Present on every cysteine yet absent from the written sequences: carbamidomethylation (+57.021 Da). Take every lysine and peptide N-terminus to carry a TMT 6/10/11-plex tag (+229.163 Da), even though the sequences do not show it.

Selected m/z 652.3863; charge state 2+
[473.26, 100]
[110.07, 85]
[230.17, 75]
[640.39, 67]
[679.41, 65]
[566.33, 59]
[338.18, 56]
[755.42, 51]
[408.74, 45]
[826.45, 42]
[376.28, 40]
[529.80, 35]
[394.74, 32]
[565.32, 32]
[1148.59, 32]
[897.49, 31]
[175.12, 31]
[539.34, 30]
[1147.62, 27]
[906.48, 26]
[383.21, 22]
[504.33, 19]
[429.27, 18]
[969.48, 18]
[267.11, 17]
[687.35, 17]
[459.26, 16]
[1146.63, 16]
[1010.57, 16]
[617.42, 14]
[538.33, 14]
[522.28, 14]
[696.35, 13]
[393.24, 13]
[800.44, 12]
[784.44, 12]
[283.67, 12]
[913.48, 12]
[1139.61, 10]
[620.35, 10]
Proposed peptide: SSPADLQK (0.90)
Chemical formula: C51[13C]8H100N12[15N]2O18
Precursor error: +2.4 ppm
Intensity explained: 14%
Cleavages seen: 3 of 7
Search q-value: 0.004
Observed mass: 1302.758 Da
Peak annotations: 230.17 tag ion, 376.28 y1, 504.33 y2, 617.42 y3, 687.35 b5, 800.44 b6
Likely interfering peptide: AQHLHQLAADTYK, charge 3, m/z 652.04; its peaks: 429.27 b2, 539.34 y2, 566.33 b3, 640.39 y3, 679.41 b4, 755.42 y4, 826.45 y5, 897.49 y6

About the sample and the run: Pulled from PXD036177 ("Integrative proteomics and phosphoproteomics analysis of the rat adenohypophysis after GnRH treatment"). organism=Rattus norvegicus. The sample: material: adenohypophysis; multiplexed conditions: negative control and GnRH (gonadorelin) treated. The protease used was trypsin. Acquisition details: instrument Q Exactive HF, fragmentation HCD.